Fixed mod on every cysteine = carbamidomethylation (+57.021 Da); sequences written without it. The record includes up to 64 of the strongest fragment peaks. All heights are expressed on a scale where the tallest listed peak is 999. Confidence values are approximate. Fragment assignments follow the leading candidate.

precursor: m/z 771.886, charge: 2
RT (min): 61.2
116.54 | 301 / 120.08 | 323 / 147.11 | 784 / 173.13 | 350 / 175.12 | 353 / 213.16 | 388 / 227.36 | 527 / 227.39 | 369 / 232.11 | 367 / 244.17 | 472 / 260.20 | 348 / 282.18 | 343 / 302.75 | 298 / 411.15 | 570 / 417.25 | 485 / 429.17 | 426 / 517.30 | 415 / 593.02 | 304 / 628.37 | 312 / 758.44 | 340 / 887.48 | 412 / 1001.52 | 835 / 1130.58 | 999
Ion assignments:
147.11 → y1
260.20 → y2
517.30 → y4
758.44 → y6
887.48 → y7
1001.52 → y8
429.17 → b4
411.15 → b4-H2O
Plausible peptides:
1) [-17.0265]-QDTTLNELQEQLK (prob. 0.99)
Modifications: cyclisation to pyroglutamate on the N-terminus; Molecular formula: C65H107N17O26; Matched intensity: 40%; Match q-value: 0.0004; Protein: Golgin subfamily A member 4 (GOLGA4, Q13439); Location: 1104-1116; Taxon: Homo sapiens

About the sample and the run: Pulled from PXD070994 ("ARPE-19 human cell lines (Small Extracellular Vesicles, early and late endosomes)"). The sample was sourced from Homo sapiens. Experimental condition: strain: ARPE-19; material: late endosomes; genotype: wild type. Digestion enzyme: trypsin. The data come from Q Exactive HF.